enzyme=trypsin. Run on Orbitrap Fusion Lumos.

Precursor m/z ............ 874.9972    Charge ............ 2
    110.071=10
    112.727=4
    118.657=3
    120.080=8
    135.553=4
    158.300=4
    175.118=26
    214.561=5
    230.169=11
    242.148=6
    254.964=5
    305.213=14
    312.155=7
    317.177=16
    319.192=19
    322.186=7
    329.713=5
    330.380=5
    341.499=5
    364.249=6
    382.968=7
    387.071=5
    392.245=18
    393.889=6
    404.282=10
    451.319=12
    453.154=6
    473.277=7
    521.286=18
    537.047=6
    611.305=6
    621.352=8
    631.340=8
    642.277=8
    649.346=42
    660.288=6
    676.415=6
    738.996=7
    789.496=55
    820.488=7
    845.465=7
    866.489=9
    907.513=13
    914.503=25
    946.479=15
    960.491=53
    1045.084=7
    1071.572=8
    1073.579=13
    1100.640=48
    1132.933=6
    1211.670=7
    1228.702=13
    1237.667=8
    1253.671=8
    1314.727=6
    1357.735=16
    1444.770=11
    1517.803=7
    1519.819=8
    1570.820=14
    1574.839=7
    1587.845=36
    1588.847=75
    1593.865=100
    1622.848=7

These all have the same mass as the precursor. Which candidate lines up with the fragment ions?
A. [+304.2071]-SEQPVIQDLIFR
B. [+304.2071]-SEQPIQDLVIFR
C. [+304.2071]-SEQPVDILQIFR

Candidate C. Looking at matched b and y ions, we get 10 for A, 9 for B and 14 for C.

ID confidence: near certain, 99%
Ion assignments: imm(F) 120.080, y1+ 175.118, intact tag 305.213, PVD internal 312.155, y2+ 322.186, a1+ 364.249, b1+ 392.245, b2+ 521.286, a3+ 621.352, b3-H2O+ 631.340, b3+ 649.346, y5+ 676.415, y6+ 789.496, b5+ 845.465, b6+ 960.491, b7+ 1073.579, y9+ 1100.640, y10-NH3+ 1211.670, y10+ 1228.702, b9+ 1314.727, y11+ 1357.735